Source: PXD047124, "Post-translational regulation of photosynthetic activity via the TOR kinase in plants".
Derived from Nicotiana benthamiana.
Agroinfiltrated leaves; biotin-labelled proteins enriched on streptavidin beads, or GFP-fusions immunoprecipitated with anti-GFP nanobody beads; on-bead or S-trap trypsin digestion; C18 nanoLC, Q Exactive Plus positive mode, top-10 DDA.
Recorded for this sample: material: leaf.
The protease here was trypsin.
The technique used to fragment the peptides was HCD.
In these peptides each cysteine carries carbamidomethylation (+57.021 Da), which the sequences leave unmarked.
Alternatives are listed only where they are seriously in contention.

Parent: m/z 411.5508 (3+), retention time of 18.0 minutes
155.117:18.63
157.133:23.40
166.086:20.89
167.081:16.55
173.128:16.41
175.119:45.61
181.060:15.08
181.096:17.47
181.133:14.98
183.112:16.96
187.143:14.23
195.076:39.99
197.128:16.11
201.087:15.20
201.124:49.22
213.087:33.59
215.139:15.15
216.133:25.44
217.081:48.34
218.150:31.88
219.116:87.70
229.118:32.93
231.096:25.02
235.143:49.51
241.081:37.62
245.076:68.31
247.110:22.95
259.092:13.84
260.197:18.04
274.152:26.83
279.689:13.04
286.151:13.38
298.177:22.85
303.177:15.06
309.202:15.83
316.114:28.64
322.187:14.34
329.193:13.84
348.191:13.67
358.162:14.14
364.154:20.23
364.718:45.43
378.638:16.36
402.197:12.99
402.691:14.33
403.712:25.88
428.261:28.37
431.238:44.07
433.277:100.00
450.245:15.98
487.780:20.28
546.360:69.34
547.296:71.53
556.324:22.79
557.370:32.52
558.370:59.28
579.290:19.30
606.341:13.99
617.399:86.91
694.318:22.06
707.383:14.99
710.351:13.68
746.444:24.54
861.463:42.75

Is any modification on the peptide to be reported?
No, nothing to report.

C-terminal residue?
The residue is lysine (K).

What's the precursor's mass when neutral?
A neutral mass of 1231.631 Da follows from (m/z − 1.00728) × 3.

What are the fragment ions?
218.150: y2 +AK
433.277: y4 +SK
546.360: y5 +L
617.399: y6 +A
309.202: y6^2
746.444: y7 +E
861.463: y8 +D
431.238: y8^2
487.780: y9^2 +L
259.092: b2 +EE
201.124: y2-NH3
364.718: y7-H2O^2
241.081: b2-H2O
231.096: a2
316.114: int DEA
358.162: int ELD

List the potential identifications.
  EELDEALSKAK | confident, 99%

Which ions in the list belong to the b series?
b2.

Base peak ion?
m/z 433.277 is identified as y4, representing the last 4 residues (SKAK), charge 1+.

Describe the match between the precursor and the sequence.
The m/z should be 411.5505 in theory, so the error is +0.8 ppm.